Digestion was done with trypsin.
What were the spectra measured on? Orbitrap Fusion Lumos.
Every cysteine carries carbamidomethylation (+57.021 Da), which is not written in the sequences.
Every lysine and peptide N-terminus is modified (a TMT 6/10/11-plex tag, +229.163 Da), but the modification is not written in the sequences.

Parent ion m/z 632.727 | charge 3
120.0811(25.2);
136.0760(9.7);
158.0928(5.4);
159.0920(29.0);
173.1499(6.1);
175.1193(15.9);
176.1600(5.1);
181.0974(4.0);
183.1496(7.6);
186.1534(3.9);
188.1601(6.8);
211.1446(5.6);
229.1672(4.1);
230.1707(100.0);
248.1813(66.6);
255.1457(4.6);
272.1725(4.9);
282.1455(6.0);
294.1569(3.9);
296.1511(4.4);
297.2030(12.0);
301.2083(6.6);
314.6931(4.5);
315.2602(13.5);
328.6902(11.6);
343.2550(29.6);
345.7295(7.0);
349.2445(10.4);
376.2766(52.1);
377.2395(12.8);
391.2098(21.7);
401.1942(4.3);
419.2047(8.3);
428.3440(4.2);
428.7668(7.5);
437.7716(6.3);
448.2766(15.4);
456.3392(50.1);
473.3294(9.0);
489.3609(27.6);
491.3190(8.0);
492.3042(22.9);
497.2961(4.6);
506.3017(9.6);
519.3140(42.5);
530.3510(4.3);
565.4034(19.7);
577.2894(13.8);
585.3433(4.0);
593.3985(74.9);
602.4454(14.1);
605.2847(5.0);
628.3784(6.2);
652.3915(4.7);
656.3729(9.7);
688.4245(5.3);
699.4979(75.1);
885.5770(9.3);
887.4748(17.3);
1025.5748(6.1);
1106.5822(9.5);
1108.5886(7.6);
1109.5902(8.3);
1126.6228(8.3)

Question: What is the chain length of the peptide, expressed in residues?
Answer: The peptide has 12 residues.

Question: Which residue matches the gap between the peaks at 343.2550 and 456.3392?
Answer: They sit 113.0842 apart, and that matches leucine or isoleucine (L/I) (residue mass 113.0841).

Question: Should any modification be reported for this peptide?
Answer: Nope.

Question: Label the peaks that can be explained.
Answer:
376.2766 → y1
489.3609 → y2
602.4454 → y3
699.4979 → y4
885.5770 → y5
652.3915 → y9++
343.2550 → b1
456.3392 → b2
593.3985 → b3
297.2030 → b3++
345.7295 → b4++
437.7716 → b6++
506.3017 → b7++
428.7668 → b6-H2O++
497.2961 → b7-H2O++
315.2602 → a1
428.3440 → a2
565.4034 → a3
183.1496 → int PL-CO
211.1446 → int PL
282.1455 → int PPS
419.2047 → int HPPS
605.2847 → int PPSHW
159.0920 → W immonium
230.1707 → whole tag

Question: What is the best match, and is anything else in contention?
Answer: LLHPPSHWPLIK
Est. probability: 99%

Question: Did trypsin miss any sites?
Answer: Zero.